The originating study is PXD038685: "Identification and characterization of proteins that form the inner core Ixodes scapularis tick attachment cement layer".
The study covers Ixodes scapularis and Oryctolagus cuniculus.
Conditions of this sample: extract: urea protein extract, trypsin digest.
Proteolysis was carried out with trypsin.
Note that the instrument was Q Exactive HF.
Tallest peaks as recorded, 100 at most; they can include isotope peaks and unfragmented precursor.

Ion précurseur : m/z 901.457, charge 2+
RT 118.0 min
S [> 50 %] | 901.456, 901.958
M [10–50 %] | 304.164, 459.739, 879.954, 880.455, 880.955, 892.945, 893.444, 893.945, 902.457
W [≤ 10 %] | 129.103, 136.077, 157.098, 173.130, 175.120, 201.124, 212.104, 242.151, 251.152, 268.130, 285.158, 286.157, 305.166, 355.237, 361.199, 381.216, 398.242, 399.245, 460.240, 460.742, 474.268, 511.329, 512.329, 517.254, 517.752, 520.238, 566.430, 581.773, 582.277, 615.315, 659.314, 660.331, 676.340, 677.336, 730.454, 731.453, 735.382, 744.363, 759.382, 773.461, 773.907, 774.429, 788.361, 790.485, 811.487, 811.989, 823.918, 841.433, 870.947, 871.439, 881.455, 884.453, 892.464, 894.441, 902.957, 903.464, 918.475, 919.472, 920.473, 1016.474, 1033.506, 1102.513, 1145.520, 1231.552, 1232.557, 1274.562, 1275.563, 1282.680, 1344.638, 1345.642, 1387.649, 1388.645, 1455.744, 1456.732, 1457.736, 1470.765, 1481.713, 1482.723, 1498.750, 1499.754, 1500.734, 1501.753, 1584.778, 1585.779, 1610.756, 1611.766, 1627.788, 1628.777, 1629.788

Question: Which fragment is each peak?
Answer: 175.120: y1, 304.164: y2, 520.238: y4, 676.340: y5, 918.475: y7, 459.739: y7++, 1033.506: y8, 517.254: y8++, 581.773: y9++, 759.382: y12++, 157.098: b1, 285.158: b2, 398.242: b3, 511.329: b4, 884.453: b7, 1282.680: b10, 1498.750: b12, 1627.788: b13, 286.157: y2-H2O, 659.314: y5-NH3, 788.361: y6-NH3, 1016.474: y8-NH3, 1145.520: y9-NH3, 1274.562: y10-NH3, 1387.649: y11-NH3, 1500.734: y12-NH3, 1628.777: y13-NH3, 268.130: b2-NH3, 381.216: b3-NH3, 1481.713: b12-NH3, 1610.756: b13-NH3, 129.103: a1, 892.464: parent-H2O++, 892.945: parent-NH3++, 901.456: parent++, 242.151: internal-QL, 355.237: internal-QLL, 305.166: y2 13C, 399.245: b3 13C, 460.240: y7++ 13C, 460.742: y7++ 13C2, 512.329: b4 13C, 517.752: y8++ 13C, 582.277: y9++ 13C, 893.444: parent-NH3++ 13C, 893.945: parent-NH3++ 13C2, 894.441: parent-NH3++ 13C3, 901.958: parent++ 13C, 902.457: parent++ 13C2, 902.957: parent++ 13C3, 919.472: y7 13C, 920.473: y7 13C2, 1275.563: y10-NH3 13C, 1388.645: y11-NH3 13C, 1482.723: b12-NH3 13C, 1499.754: b12 13C, 1611.766: b13-NH3 13C, 1629.788: y13-NH3 13C

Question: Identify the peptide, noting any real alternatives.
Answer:
  [Carbamyl]-IQLLEEDLERSEER (85%)
  anything else (15%)

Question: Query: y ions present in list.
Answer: y1, y2, y4, y5, y7, y8, y9 and y12.